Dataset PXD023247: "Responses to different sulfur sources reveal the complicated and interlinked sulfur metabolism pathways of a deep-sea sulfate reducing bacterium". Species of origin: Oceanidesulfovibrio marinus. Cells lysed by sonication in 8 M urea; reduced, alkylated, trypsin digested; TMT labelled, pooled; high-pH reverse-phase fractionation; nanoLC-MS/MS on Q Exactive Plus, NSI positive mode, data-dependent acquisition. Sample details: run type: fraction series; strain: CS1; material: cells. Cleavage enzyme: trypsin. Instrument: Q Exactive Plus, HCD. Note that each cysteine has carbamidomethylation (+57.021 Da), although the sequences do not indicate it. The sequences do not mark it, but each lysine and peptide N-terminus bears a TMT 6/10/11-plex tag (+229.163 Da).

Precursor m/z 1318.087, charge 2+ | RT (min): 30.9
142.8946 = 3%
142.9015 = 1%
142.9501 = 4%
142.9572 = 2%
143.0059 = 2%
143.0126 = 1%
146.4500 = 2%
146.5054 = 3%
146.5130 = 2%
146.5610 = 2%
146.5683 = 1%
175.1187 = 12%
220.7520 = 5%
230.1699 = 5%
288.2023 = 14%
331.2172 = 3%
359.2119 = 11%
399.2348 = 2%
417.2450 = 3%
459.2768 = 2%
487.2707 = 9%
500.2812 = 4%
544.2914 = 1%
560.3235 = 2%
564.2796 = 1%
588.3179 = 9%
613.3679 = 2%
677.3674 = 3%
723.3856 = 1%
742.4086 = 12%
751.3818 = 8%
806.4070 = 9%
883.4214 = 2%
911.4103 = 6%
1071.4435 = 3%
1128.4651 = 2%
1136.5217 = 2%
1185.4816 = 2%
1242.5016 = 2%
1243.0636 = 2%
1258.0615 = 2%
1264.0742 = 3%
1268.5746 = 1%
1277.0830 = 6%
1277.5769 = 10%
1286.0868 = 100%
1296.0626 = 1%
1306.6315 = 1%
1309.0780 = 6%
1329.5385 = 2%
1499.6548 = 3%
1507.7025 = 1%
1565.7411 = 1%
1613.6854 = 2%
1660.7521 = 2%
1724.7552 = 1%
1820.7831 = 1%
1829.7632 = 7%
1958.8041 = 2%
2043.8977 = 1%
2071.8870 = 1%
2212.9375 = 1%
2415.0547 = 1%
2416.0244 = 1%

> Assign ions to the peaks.
175.1187,y1+
288.2023,y2+
417.2450,y3+
564.2796,y4+
677.3674,y5+
806.4070,y6+
1136.5217,y9+
1306.6315,y11+
1507.7025,y14+
1724.7552,y16+
359.2119,b1+
487.2707,b2+
588.3179,b3+
751.3818,b4+
911.4103,b5+
1071.4435,b6+
1128.4651,b7+
1185.4816,b8+
1242.5016,b9+
1329.5385,b10+
1499.6548,b12+
1613.6854,b13+
1829.7632,b15+
1958.8041,b16+
2071.8870,b17+
399.2348,y3-H2O+
500.2812,y4-CH4SO+
613.3679,y5-CH4SO+
742.4086,y6-CH4SO+
1660.7521,y16-CH4SO+
1820.7831,y17-CH4SO+
331.2172,a1+
459.2768,a2+
560.3235,a3+
723.3856,a4+
883.4214,a5+
2043.8977,a17+
1286.0868,parent-CH4SO++
1309.0780,parent-H2O++
230.1699,whole tag

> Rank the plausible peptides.
#1 EQTYCCGGGSGLNTDEIM(ox)EIR	very strong

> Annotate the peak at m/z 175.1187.
Peak at m/z 175.1187, assigned y1+: the last residue (R), charge 1+.